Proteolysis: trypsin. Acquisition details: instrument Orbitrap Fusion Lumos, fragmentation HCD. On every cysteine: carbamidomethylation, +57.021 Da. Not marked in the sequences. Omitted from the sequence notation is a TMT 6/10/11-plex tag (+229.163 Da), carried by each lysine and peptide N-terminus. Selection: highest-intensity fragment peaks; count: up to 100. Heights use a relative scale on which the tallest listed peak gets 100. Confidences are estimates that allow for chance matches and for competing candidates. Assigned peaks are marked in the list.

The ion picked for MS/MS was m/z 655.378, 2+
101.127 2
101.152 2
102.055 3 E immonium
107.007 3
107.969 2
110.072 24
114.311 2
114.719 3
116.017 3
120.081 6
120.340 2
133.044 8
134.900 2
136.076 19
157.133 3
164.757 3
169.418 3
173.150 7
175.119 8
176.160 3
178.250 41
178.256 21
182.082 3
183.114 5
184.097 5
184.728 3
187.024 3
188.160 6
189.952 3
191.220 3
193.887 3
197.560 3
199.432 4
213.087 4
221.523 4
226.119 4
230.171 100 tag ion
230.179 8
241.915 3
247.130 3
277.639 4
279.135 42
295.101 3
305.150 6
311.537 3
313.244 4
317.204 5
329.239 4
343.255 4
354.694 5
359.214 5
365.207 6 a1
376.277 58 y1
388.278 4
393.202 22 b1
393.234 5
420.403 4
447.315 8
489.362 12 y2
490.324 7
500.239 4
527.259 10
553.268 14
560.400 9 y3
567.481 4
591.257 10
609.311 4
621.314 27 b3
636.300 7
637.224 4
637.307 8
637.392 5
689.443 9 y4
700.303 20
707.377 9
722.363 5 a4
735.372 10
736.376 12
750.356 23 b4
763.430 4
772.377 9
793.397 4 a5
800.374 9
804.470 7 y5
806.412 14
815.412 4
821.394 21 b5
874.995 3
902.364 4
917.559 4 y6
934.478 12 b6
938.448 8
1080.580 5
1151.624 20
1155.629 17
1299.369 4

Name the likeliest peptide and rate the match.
{"M[+31.9898]LDEALK": 0.90}

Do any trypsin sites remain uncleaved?
No site was missed.